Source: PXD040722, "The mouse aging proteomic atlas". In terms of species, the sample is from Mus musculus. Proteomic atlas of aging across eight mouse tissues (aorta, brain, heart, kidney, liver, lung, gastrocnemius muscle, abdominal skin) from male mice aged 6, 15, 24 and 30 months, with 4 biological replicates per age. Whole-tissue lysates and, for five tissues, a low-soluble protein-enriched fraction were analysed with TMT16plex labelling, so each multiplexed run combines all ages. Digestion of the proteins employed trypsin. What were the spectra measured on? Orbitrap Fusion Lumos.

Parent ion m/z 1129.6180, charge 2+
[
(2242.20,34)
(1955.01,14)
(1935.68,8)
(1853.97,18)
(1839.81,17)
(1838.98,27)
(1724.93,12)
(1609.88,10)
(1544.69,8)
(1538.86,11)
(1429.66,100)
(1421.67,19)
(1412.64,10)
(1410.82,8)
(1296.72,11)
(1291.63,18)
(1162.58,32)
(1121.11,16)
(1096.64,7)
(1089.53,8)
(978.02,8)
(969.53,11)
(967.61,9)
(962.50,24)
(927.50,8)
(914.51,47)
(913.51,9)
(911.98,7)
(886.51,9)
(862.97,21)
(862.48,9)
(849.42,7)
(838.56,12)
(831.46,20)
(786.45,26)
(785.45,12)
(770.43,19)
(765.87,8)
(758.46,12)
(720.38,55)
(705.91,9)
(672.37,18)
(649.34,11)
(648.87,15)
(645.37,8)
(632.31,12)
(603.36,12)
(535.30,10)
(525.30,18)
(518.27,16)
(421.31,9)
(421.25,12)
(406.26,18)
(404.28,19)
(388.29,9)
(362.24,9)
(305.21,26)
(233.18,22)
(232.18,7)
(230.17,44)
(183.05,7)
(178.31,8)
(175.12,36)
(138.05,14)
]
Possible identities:
1. [TMTpro]-TK[TMTpro]EEAELEANNVFR (99%)
PTMs: a TMTpro tag on the N-terminus and a TMTpro tag on K2; Cleavages seen: 11 of 13; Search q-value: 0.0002; Observed mass: 2257.221 Da; Residues whose order the peaks leave open: A5-E6, V12-F13
Fragment ions:
[
(2242.20,34) (n/a)
(1955.01,14) (n/a)
(1935.68,8) (n/a)
(1853.97,18) (n/a)
(1839.81,17) (n/a)
(1838.98,27) (n/a)
(1724.93,12) (n/a)
(1609.88,10) (b9)
(1544.69,8) (n/a)
(1538.86,11) (b8)
(1429.66,100) (n/a)
(1421.67,19) (n/a)
(1412.64,10) (n/a)
(1410.82,8) (n/a)
(1296.72,11) (b6)
(1291.63,18) (y11)
(1162.58,32) (y10)
(1121.11,16) (p-NH3++)
(1096.64,7) (b4)
(1089.53,8) (n/a)
(978.02,8) (n/a)
(969.53,11) (n/a)
(967.61,9) (b3)
(962.50,24) (y8)
(927.50,8) (n/a)
(914.51,47) (n/a)
(913.51,9) (n/a)
(911.98,7) (n/a)
(886.51,9) (n/a)
(862.97,21) (n/a)
(862.48,9) (b10++)
(849.42,7) (y7)
(838.56,12) (b2)
(831.46,20) (n/a)
(786.45,26) (n/a)
(785.45,12) (n/a)
(770.43,19) (n/a)
(765.87,8) (n/a)
(758.46,12) (n/a)
(720.38,55) (y6)
(705.91,9) (n/a)
(672.37,18) (n/a)
(649.34,11) (y5)
(648.87,15) (n/a)
(645.37,8) (n/a)
(632.31,12) (y5-NH3)
(603.36,12) (n/a)
(535.30,10) (y4)
(525.30,18) (n/a)
(518.27,16) (y4-NH3)
(421.31,9) (n/a)
(421.25,12) (y3)
(406.26,18) (b1)
(404.28,19) (n/a)
(388.29,9) (n/a)
(362.24,9) (n/a)
(305.21,26) (tag ion)
(233.18,22) (n/a)
(232.18,7) (n/a)
(230.17,44) (n/a)
(183.05,7) (n/a)
(178.31,8) (n/a)
(175.12,36) (y1)
(138.05,14) (n/a)
]